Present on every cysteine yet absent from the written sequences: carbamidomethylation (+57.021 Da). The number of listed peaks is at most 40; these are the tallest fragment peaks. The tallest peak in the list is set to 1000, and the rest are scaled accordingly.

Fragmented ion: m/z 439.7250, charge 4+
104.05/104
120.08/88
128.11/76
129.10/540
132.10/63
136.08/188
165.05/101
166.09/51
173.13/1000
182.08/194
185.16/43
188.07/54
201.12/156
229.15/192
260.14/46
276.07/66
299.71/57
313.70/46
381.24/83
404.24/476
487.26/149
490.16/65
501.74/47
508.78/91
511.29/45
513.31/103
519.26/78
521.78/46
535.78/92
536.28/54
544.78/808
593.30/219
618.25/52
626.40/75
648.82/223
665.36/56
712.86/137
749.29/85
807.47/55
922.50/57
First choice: SIMKCDVDIRKDLY
P(correct): 99%
Alternatives: none close
Calculated monoisotopic mass: 1754.8695 Da; Precursor error: +0.8 ppm; Explained intensity: 49%; Cleavages seen: 7 of 13; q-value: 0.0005; Order not fixed by the main ion series: S1-I2, C5-D6, I9-L13
Peaks accounted for:
104.05/104 immonium M
120.08/88 unassigned
128.11/76 unassigned
129.10/540 unassigned
132.10/63 unassigned
136.08/188 immonium Y
165.05/101 unassigned
166.09/51 unassigned
173.13/1000 a2
182.08/194 y1
185.16/43 unassigned
188.07/54 unassigned
201.12/156 b2
229.15/192 unassigned
260.14/46 int(MK)
276.07/66 int(CD)
299.71/57 unassigned
313.70/46 unassigned
381.24/83 unassigned
404.24/476 y6++
487.26/149 unassigned
490.16/65 int(CDVD)
501.74/47 unassigned
508.78/91 unassigned
511.29/45 y8++
513.31/103 int(DIRK)
519.26/78 y12+++
521.78/46 unassigned
535.78/92 unassigned
536.28/54 unassigned
544.78/808 unassigned
593.30/219 unassigned
618.25/52 unassigned
626.40/75 unassigned
648.82/223 y10++
665.36/56 unassigned
712.86/137 y11++
749.29/85 unassigned
807.47/55 y6
922.50/57 y7

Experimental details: Source organism: Homo sapiens. Proteolysis: chymotrypsin. Instrument = Q Exactive Plus; fragmentation = HCD.